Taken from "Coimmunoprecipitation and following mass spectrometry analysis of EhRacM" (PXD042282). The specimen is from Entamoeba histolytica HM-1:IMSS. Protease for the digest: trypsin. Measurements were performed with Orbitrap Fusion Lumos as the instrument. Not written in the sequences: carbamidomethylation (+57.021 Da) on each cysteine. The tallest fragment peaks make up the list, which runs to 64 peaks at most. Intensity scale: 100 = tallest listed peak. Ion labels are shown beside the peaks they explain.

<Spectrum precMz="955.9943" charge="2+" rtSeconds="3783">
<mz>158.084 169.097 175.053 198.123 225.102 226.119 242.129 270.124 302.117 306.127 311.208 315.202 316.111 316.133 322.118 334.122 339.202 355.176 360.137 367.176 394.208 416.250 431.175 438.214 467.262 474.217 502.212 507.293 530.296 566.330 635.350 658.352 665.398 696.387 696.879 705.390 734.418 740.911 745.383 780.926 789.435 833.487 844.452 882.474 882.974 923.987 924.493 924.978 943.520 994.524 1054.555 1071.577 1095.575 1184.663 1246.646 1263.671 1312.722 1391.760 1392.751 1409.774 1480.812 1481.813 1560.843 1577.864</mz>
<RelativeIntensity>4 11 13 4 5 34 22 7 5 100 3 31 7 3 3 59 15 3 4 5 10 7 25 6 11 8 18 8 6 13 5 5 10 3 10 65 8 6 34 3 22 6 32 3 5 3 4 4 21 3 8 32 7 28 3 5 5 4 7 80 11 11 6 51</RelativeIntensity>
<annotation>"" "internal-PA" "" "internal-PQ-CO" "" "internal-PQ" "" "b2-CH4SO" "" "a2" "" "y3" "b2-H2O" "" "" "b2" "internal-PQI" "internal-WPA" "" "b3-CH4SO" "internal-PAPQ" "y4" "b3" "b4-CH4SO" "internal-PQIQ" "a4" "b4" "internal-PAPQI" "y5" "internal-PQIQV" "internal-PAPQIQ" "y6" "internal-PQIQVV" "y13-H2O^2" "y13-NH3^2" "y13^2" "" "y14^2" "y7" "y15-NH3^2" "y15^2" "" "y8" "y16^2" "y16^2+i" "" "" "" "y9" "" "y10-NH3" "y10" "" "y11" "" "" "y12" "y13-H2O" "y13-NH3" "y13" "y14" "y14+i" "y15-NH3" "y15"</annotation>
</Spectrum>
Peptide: M[Oxidation]WPAPQIQVVSQNTPAK
P(correct): 99%
Mods: oxidation on M1
Calculated monoisotopic mass: 1909.9720 Da
Precursor error: +1.1 ppm
Intensity explained: 89%
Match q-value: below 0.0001
Residues whose order the peaks leave open: P15-K17